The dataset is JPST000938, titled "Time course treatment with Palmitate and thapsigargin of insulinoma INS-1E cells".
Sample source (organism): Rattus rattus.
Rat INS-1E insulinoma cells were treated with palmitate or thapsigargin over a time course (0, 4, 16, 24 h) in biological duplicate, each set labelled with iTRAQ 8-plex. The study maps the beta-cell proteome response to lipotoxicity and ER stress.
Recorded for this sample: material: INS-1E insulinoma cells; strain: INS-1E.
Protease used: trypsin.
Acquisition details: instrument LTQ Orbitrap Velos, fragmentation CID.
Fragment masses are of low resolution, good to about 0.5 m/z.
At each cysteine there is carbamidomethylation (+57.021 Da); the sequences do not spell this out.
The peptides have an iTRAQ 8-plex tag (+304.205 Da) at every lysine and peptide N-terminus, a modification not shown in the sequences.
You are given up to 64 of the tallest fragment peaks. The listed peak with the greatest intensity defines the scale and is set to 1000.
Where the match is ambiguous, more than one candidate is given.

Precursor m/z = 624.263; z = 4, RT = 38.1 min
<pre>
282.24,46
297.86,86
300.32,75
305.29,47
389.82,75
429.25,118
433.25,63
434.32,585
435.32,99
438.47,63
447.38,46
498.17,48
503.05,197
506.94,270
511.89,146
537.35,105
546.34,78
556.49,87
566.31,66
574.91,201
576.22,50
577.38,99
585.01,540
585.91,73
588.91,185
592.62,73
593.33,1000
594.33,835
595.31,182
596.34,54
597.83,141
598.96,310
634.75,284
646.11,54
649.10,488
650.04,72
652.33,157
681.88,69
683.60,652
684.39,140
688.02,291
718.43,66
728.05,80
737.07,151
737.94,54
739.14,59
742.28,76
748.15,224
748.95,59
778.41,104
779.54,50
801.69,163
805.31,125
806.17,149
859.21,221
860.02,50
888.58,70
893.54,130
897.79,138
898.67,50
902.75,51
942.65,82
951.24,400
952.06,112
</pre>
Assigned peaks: {"b1": 434.32, "y17²⁺": 951.24, "y15²⁺": 859.21, "y14²⁺": 801.69, "y13²⁺": 737.07, "b5 or y16-H2O²⁺": 893.54, "b4": 778.41, "b1 iso1": 435.32, "y6": 718.43, "a2": 566.31, "b2-H2O": 576.22, "b4 iso1": 779.54}
Candidates:
  ECPSDECGAGVFM(+31.99)GSHFDR [0.90]
Matched intensity: 19%
Bond coverage: 6 of 18
Observed mass: 2493.023 Da
Stretches of unproven order: P3-S4, C7-M13, G14-R19